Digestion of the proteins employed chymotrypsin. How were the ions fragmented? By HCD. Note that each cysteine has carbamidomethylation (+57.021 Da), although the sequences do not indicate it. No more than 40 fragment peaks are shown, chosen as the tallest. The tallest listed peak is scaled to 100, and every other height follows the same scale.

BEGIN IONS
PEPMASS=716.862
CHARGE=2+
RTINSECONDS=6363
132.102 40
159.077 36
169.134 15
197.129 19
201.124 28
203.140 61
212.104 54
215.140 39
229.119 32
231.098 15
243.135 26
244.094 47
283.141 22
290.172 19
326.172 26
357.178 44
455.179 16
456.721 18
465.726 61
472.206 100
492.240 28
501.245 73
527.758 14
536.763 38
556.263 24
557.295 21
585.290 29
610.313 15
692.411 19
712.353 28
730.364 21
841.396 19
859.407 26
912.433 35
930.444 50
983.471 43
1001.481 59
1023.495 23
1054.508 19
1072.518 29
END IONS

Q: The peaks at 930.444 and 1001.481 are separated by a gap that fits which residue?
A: The observed gap, 71.037, agrees with the residue mass of alanine (A), 71.037.

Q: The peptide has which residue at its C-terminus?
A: Leucine or isoleucine, written L/I.

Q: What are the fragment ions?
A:
y1+ +I 132.102
y2+ +A 203.140
y3+ +S 290.172
b2+ +EL 243.135
b7+ 730.364
b8+ +E 859.407
b9+ +A 930.444
b10+ +A 1001.481
b11+ +A 1072.518
b3-H2O+ 326.172
b5-H2O+ 556.263
b7-H2O+ 712.353
b8-H2O+ 841.396
b9-H2O+ 912.433
b10-H2O+ 983.471
b11-H2O+ 1054.508
a2+ 215.140
int TG 159.077
int VE-CO 201.124
int VE 229.119
int TE 231.098
int GVEA 357.178

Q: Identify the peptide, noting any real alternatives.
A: {"ELTETGVEAAAASAI": "99%"}

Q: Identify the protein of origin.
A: Plasma protease C1 inhibitor (SERPING1, P05155), residues 448 to 462.